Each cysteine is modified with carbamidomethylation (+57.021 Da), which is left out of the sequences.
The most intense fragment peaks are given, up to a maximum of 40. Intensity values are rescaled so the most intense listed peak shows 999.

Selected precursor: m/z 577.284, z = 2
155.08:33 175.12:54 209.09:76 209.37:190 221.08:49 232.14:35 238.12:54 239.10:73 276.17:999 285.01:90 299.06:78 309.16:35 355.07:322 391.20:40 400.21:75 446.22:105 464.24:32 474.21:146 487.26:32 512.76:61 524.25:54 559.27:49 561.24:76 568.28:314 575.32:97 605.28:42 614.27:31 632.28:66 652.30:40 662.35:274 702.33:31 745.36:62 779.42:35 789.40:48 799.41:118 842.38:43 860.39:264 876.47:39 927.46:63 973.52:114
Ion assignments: y1 +R (175.12); y2 +T (276.17); y5 +ALD (575.32); y6 +S (662.35); y7 +H (799.41); y7^2 (400.21); y9 +GA (927.46); y9^2 (464.24); y10^2 +P (512.76); b2-18 (209.09); b5-18 (474.21); b6-18 (561.24); b7-18 (632.28); b8-18 (745.36); b9-18 (860.39); precursor-18^2 (568.28); internal PG (155.08)
Suggested sequence: EPGAHSALDTR (0.99)
Elemental formula: C47H76N16O18; Intensity explained: 63%; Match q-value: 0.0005

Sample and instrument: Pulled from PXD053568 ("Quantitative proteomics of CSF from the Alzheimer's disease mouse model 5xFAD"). Organism: Mus musculus. The enzyme used for digestion was trypsin. How were the spectra acquired? On Q Exactive HF, using HCD.